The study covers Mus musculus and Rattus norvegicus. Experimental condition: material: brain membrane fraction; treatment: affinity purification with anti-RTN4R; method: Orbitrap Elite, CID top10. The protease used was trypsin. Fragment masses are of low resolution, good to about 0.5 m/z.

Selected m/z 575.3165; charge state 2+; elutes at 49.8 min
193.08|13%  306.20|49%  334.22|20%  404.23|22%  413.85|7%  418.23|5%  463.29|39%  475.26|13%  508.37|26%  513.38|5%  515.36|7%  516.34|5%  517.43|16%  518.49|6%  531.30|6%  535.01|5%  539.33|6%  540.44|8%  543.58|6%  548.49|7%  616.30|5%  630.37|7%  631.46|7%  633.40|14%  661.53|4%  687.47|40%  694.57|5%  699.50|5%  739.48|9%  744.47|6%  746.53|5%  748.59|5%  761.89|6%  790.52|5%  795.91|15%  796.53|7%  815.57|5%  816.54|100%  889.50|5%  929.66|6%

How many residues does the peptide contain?
9 residues long.

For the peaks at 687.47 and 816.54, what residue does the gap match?
The interval measures 129.07 and matches glutamate (E), residue mass 129.04.

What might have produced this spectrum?
(cam)-YLELGITQR
Chance of being right: 85%

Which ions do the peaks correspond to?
[(193.08, "a1"), (306.20, "a2"), (334.22, "b2"), (404.23, "y3"), (463.29, "b3"), (517.43, "y4"), (518.49, "y4 iso1"), (633.40, "b5"), (687.47, "y6"), (746.53, "b6"), (816.54, "y7"), (929.66, "y8")]

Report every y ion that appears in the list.
y3, y4, y6, y7 and y8.

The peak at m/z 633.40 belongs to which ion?
Peak m/z 633.40 -> b5: the first 5 residues (YLELG), charge 1+.